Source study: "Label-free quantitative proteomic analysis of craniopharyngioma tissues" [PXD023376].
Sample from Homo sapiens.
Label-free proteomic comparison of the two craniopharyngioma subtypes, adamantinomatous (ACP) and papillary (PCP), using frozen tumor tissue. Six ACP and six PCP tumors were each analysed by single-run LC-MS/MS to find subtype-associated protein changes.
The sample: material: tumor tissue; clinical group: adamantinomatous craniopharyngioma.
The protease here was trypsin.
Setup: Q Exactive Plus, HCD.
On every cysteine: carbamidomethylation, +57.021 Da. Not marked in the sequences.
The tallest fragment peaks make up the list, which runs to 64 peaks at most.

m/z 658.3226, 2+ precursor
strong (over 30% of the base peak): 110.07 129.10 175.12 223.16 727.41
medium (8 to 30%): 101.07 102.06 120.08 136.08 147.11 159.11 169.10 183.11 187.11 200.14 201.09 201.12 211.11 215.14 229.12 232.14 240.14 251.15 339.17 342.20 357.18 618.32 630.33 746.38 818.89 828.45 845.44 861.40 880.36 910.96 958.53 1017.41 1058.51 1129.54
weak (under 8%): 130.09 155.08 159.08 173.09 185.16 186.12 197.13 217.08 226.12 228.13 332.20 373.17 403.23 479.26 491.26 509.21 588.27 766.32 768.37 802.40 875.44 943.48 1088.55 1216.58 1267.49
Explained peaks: {"175.12": "y1", "727.41": "y6", "828.45": "y7", "943.48": "y8", "1058.51": "y9", "1129.54": "y10", "1216.58": "y11", "187.11": "b2", "373.17": "b4", "169.10": "b2-H2O", "240.14": "b3-H2O", "159.11": "a2", "342.20": "internal EVL", "102.06": "imm. E"}
Best hit: VSADDTPEVLNR
Confidence: probable
Next best: none in contention
PTMs: none
Formula: C54H90N16O22
Precursor mass error: -8.3 ppm
Intensity explained: 24%
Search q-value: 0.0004
From protein: Phosphatidate cytidylyltransferase 2 (CDS2, O95674)
Location: 46-57
Species: Homo sapiens
Termini: one end was not made by the enzyme